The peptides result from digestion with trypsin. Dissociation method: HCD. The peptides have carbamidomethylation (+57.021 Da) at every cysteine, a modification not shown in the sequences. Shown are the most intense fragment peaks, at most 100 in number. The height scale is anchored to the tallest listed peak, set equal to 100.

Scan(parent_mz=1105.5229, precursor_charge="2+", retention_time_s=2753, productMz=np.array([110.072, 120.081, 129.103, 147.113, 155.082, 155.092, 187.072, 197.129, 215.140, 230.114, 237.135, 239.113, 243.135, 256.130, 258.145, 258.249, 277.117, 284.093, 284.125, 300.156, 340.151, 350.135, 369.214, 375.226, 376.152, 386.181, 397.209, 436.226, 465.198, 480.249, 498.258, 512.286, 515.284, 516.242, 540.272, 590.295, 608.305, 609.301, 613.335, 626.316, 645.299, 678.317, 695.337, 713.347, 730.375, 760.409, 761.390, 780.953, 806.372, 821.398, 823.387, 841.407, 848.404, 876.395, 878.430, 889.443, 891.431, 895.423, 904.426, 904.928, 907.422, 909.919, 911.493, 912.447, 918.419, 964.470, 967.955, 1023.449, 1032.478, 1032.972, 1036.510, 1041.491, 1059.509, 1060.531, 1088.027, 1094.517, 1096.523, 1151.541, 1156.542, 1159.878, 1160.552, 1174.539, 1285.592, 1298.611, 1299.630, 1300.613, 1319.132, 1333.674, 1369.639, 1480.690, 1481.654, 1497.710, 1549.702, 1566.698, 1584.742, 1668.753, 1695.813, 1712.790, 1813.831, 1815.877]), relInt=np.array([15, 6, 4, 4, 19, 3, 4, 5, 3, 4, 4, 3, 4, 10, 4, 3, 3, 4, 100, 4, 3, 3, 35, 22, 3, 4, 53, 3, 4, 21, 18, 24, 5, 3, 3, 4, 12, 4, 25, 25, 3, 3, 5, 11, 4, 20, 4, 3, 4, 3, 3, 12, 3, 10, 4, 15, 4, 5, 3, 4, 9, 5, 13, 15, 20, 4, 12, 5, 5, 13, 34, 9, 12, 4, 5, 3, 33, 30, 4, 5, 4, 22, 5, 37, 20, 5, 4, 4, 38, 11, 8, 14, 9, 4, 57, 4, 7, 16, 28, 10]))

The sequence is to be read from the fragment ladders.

The precursor sits at m/z 1105.5229 with charge 2+, so the neutral mass is 2209.031 Da.

y ladder from the C-terminus, baseline water + proton = 19.018:
y1 147.113: +128.095 = K
y3 375.226: +228.113 = possibly D + L/I, or E + V, or M + P
y4 512.286: +137.060 = H
y5 613.335: +101.049 = T
y6 760.409: +147.074 = F
y7 889.443: +129.034 = E
y8 1036.510: +147.067 = F
y9 1151.541: +115.031 = D
y10 1298.611: +147.070 = F
y11 1369.639: +71.028 = A
y12 1497.710: +128.071 = Q
y13 1584.742: +87.032 = S
y14 1712.790: +128.048 = Q
y15 1813.831: +101.041 = T
The whole peptide (MH+) lies 396.21 above the last y ion, matching a stretch of undetermined residues

We read the b series from the N-terminus, starting from a proton (1.007):
b2 155.082: +154.075 = possibly G + P
b3 284.125: +129.043 = E
b4 397.209: +113.084 = L/I
b5 498.258: +101.049 = T
b6 626.316: +128.058 = Q
b7 713.347: +87.031 = S
b8 841.407: +128.060 = Q
b9 912.447: +71.040 = A
b10 1059.509: +147.062 = F
b11 1174.539: +115.030 = D

These steps get as far as (154.075 Da)ELTQSQAFDFEFTH(228.113 Da)K, leaving the gaps open. Mass does not tell L from I, so L stands for either.

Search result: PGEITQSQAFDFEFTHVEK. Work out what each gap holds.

PG weighs 154.074, for the gap of 154.075.
VE weighs 228.111, for the gap of 228.113.
Peptide mass: 2209.033 Da (calculated).

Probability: 99%
Identified fragments: 147.11 y1; 375.23 y3; 512.29 y4; 613.34 y5; 760.41 y6; 889.44 y7; 1036.51 y8; 1151.54 y9; 1298.61 y10; 1369.64 y11; 1497.71 y12; 1584.74 y13; 1712.79 y14; 1813.83 y15; 907.42 y15^2; 155.08 b2; 284.13 b3; 397.21 b4; 498.26 b5; 626.32 b6; 713.35 b7; 841.41 b8; 912.45 b9; 1059.51 b10; 1174.54 b11; 918.42 b16^2; 967.96 b17^2; 1032.48 b18^2; 129.10 y1-H2O; 258.15 y2-H2O; 1480.69 y12-NH3; 480.25 b5-H2O; 608.31 b6-H2O; 695.34 b7-H2O; 823.39 b8-H2O; 895.42 b9-NH3; 1041.49 b10-H2O; 1156.54 b11-H2O; 256.13 a3; 369.21 a4; 1096.52 precursor-H2O^2; 187.07 GE internal; 197.13 IT-H2O internal; 215.14 IT internal; 230.11 TQ internal; 237.14 HV internal; 239.11 TH internal; 243.14 EI internal; 277.12 FE internal; 300.16 GEI internal; 386.18 FTH internal; 110.07 immonium H; 120.08 immonium F